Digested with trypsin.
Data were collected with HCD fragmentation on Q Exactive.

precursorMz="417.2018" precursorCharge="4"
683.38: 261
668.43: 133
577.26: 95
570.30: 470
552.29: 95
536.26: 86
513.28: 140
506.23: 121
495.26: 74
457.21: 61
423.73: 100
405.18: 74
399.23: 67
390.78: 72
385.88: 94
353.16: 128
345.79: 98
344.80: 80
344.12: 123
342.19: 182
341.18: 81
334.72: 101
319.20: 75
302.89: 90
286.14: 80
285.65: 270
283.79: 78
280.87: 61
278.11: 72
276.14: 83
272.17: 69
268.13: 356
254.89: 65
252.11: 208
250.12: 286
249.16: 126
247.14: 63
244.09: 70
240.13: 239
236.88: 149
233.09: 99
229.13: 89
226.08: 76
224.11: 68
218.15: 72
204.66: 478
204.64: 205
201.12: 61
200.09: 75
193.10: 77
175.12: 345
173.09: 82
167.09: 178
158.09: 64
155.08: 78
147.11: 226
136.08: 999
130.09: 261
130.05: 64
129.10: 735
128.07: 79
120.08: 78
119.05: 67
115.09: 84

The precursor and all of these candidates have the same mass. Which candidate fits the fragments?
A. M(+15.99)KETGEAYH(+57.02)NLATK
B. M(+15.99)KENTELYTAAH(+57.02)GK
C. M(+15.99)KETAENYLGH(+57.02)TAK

Which one? C, M(+15.99)KETAENYLGH(+57.02)TAK.

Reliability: 90%
Peak labels:
129.10: y1-18
130.09: y1-17
136.08: Y immonium
147.11: y1
201.12: y2-17
218.15: y2
276.14: b2
285.65: y5^2
319.20: y3
341.18: b3-64
342.19: y6^2
353.16: int(GH(+57.02)T)
405.18: b3
423.73: y7^2
495.26: y4-18
506.23: b4
513.28: y4
536.26: y9-18^2
552.29: y5-18
570.30: y5
577.26: b5
683.38: y6